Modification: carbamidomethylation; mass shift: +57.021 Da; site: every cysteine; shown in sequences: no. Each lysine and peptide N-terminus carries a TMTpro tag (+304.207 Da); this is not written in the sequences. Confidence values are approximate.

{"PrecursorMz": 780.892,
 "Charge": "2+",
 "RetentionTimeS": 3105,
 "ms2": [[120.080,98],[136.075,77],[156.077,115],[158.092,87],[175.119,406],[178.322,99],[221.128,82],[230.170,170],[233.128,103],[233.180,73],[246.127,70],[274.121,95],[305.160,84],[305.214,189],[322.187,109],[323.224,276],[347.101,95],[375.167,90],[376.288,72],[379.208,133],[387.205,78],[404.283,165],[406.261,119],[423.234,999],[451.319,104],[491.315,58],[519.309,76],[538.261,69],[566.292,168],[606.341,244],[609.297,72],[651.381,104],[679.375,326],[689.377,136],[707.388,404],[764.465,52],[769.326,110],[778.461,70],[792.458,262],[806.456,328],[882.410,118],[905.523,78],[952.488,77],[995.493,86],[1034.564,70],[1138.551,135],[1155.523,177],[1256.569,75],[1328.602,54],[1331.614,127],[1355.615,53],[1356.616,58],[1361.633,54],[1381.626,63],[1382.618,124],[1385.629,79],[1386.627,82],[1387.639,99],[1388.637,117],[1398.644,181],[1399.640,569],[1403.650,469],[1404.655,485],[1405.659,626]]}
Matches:
1. TCLICADTFR, probability 0.99
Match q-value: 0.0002 | Protein match: Signal recognition particle subunit SRP54 (SRP54, P61011) | Taxon: Homo sapiens | Precursor neutral mass: 1559.769 Da | Stretches of unproven order: none
Peak labels: 120.080 immonium F | 158.092 y1-NH3 | 175.119 y1 | 305.160 y2-NH3 | 305.214 cleaved tag | 322.187 y2 | 347.101 int. CAD | 387.205 int. CLI | 406.261 b1 | 423.234 y3 | 538.261 y4 | 566.292 b2 | 609.297 y5 | 651.381 a3 | 679.375 b3 | 764.465 a4 | 769.326 y6 | 792.458 b4 | 882.410 y7 | 952.488 b5 | 995.493 y8 | 1138.551 b7 | 1155.523 y9

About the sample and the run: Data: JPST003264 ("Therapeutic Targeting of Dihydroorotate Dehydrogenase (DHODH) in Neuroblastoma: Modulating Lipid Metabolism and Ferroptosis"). The biological material was derived from Homo sapiens. Sample details: strain: SK-N-BE(2)C; material: cells; medium: DMEM with 10% fetal bovine serum; mixed conditions: Regorafenib vs DMSO vehicle, DHODH shRNA knockdown vs LacZ control; fraction: fraction 7. Digestion enzyme: trypsin. Spectra from Orbitrap Fusion Lumos, fragmentation method HCD.